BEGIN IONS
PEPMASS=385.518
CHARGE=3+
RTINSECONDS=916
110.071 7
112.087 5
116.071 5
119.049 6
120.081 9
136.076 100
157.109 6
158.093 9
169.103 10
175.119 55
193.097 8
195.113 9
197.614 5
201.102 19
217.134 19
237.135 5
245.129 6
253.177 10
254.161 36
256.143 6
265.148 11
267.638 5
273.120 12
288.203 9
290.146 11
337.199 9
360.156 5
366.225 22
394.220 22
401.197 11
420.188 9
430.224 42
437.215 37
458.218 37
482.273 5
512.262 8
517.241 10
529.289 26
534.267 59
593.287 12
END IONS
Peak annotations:
m/z 175.12: y1
m/z 290.15: y2
m/z 437.22: y3
m/z 534.27: y4
m/z 267.64: y4^2
m/z 254.16: b2
m/z 401.20: b3
m/z 201.10: b3^2
m/z 458.22: b4
m/z 157.11: y1-18
m/z 158.09: y1-17
m/z 273.12: y2-17
m/z 420.19: y3-17
m/z 517.24: y4-17
m/z 237.14: b2-17
m/z 337.20: b3-64
m/z 394.22: b4-64
m/z 430.22: a4
m/z 217.13: int. PF-28
m/z 245.13: int. PF
m/z 360.16: int. PFD
m/z 112.09: immonium R-17
m/z 120.08: immonium F
m/z 136.08: immonium Y
Top hit: RPM(ox)GYPFDR
ID confidence: secure, 99%
Chemical formula: C51H75N15O14S; Backbone bonds with an ion: 7 of 8; Measured neutral mass: 1153.532 Da; Stretches of unproven order: R1-P2

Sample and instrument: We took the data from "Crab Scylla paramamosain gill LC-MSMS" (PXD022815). Sample: Scylla paramamosain. Protein digestion was performed with trypsin. Recorded with HCD fragmentation (instrument: Orbitrap Fusion Lumos).